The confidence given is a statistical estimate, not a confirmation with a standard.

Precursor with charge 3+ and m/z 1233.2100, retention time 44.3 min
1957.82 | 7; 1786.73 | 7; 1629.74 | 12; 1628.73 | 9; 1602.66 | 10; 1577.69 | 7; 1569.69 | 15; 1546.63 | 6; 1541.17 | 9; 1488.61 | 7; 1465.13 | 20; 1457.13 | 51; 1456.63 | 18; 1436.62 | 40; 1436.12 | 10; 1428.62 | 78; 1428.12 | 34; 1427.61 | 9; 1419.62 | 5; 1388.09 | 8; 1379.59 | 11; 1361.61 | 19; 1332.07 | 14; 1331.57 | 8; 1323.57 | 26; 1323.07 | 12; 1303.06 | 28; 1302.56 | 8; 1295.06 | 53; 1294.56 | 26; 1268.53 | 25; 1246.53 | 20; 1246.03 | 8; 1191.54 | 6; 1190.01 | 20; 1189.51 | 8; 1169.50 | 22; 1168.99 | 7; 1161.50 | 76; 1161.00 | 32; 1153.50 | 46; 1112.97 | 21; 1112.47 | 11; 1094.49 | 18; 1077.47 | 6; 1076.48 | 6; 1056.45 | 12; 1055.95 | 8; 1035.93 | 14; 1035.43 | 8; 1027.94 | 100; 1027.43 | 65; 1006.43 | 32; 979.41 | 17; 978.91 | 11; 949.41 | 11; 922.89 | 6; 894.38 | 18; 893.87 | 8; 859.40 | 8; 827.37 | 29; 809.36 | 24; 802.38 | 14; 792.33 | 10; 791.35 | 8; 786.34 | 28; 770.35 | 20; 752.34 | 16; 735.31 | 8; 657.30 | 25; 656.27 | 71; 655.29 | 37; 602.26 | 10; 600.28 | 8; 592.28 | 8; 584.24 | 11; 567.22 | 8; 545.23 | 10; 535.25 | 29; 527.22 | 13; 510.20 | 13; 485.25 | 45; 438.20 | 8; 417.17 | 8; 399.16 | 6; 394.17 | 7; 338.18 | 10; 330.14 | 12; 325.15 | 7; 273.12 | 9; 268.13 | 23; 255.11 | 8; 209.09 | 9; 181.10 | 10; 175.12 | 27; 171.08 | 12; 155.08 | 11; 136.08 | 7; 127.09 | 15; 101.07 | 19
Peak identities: 101.07 is immonium Q, 136.08 is immonium Y, 175.12 is y1, 255.11 is b3-H2O, 268.13 is int GPP[Oxidation], 273.12 is b3, 325.15 is int GPP[Oxidation]G, 330.14 is b4, 338.18 is y2, 399.16 is b5-H2O, 417.17 is b5, 438.20 is int P[Oxidation]GPP[Oxidation]G, 485.25 is y3, 527.22 is b6-H2O, 535.25 is int PP[Oxidation]GPP[Oxidation]G, 545.23 is b6, 584.24 is b7-H2O, 600.28 is y4, 602.26 is b7, 657.30 is y5, 752.34 is b9-H2O, 770.35 is b9, 786.34 is y6, 809.36 is b10-H2O, 827.37 is b10, 893.87 is y16^2, 894.38 is y16^2 iso1, 949.41 is y7, 978.91 is y18^2, 979.41 is y18^2 iso1, 1006.43 is y8, 1035.43 is y19^2, 1035.93 is y19^2 iso1, 1076.48 is b13-H2O, 1077.47 is b13-NH3, 1094.49 is b13, 1153.50 is y9, 1168.99 is y22^2, 1191.54 is b14, 1268.53 is y10, 1302.56 is y25^2, 1361.61 is b16, 1427.61 is y28-NH3^2, 1436.12 is y28^2, 1488.61 is y12, 1602.66 is y14, 1628.73 is b19, 1629.74 is b19 iso1, 1786.73 is y16
Shortlist:
1. GSQGSQGPAGPP[Oxidation]GPP[Oxidation]GPP[Oxidation]GP[Oxidation]P[Oxidation]GPSGGGYDFGYEGDFYR: long shot
2. GSQGSQGPAGPP[Oxidation]GP[Oxidation]P[Oxidation]GPPGP[Oxidation]P[Oxidation]GPSGGGYDFGYEGDFYR: long shot
3. GSQGSQGPAGPP[Oxidation]GPP[Oxidation]GP[Oxidation]PGP[Oxidation]P[Oxidation]GPSGGGYDFGYEGDFYR: long shot
These differ only in where the modification sits.
Measured neutral mass: 3696.608 Da

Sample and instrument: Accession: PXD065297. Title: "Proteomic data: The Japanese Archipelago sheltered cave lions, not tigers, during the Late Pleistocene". Modern bone powder (20 mg) incubated in 50 mM ammonium bicarbonate at 65 °C, BCA-quantified, 20 µg digested overnight with trypsin, C18 StageTip cleanup; nanoLC C18 15 cm column, 77-min gradient, Orbitrap DDA. Recorded for this sample: organism: Panthera leo; material: bone; setting: modern museum specimen; extract: ammonium bicarbonate extraction, trypsin digestion. The sample was digested using trypsin. Instrument: Orbitrap Exploris 480, HCD.